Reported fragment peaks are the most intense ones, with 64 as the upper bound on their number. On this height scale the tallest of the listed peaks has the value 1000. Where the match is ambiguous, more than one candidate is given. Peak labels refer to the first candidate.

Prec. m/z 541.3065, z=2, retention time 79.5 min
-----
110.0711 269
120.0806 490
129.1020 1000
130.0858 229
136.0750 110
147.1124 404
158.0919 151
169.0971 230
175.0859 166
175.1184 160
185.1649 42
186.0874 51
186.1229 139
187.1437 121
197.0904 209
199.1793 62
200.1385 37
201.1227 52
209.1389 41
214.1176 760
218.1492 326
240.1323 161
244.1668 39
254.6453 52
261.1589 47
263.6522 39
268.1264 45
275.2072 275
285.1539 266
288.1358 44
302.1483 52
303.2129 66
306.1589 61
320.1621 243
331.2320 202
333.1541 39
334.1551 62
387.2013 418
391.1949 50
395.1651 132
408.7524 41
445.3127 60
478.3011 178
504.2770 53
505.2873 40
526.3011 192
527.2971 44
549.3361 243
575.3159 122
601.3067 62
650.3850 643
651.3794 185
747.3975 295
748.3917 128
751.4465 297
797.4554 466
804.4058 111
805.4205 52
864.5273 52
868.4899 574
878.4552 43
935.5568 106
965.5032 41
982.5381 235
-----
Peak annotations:
m/z 120.0806: imm. F
m/z 129.1020: y1-18
m/z 130.0858: y1-17
m/z 147.1124: y1
m/z 158.0919: NA-28 internal
m/z 186.0874: NA internal
m/z 186.1229: a2
m/z 197.0904: b2-17
m/z 200.1385: y2-18
m/z 201.1227: y2-17
m/z 214.1176: b2
m/z 218.1492: y2
m/z 261.1589: FL internal
m/z 268.1264: b3-17
m/z 285.1539: b3
m/z 302.1483: AFT-18 internal
m/z 320.1621: AFT internal
m/z 331.2320: y3
m/z 333.1541: NAF internal
m/z 391.1949: AFTA internal
m/z 478.3011: y4
m/z 549.3361: y5
m/z 650.3850: y6
m/z 797.4554: y7
m/z 868.4899: y8
m/z 965.5032: y9-17
m/z 982.5381: y9
Possible identities:
#1 VNAFTAFLAK, probability 99%
Precursor error: +1.5 ppm
Matched intensity: 62%
Bond coverage: 9 of 9
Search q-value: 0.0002
Source protein: Lipid-A-disaccharide synthase (lpxB, Q9KPW5)
Species: Vibrio cholerae
Residues the ladder does not order: none

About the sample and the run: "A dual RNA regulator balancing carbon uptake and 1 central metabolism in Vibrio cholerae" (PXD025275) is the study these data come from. Material from Vibrio cholerae O1 biovar El Tor str. N16961 was analysed. Sample conditions: material: cell lysate immunoprecipitate; genotype: wild type with SPA-tagged vcdP over-expression plasmid; treatment: anti-FLAG pull-down; medium: LB; time: mid-log phase. Digestion: trypsin. Spectra from Q Exactive Plus, fragmentation method HCD.